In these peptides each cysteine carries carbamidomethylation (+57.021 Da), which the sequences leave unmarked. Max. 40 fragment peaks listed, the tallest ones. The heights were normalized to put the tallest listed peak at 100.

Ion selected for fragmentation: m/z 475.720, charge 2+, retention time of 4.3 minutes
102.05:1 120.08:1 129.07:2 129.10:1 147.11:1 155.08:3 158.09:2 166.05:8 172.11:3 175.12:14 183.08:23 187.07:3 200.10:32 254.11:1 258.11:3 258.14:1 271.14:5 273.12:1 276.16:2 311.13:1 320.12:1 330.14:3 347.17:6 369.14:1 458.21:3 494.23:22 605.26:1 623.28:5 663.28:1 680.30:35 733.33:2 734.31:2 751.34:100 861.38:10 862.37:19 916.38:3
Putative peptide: AQAGEFGDR (almost certain)
Molecular formula: C39H59N13O15; Theoretical neutral mass: 949.4254 Da; Bonds covered: 6 of 8; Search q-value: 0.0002; Precursor neutral mass: 949.425 Da; Order taken from the database: A1-Q2, G7-D8
Interpreted peaks: 102.05 = Imm-E; 120.08 = Imm-F; 129.07 = AG internal; 158.09 = y1-NH3; 172.11 = a2; 175.12 = y1; 183.08 = b2-NH3; 187.07 = GE internal; 200.10 = b2; 254.11 = b3-NH3; 258.11 = AGE internal; 271.14 = b3; 273.12 = y2-NH3; 311.13 = b4-NH3; 320.12 = FGD internal; 330.14 = y3-NH3; 347.17 = y3; 494.23 = y4; 605.26 = y5-H2O; 623.28 = y5; 663.28 = y6-NH3; 680.30 = y6; 733.33 = y7-H2O; 734.31 = y7-NH3; 751.34 = y7; 861.38 = y8-H2O; 862.37 = y8-NH3

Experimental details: Digestion was done with trypsin. The data come from Orbitrap Fusion Lumos.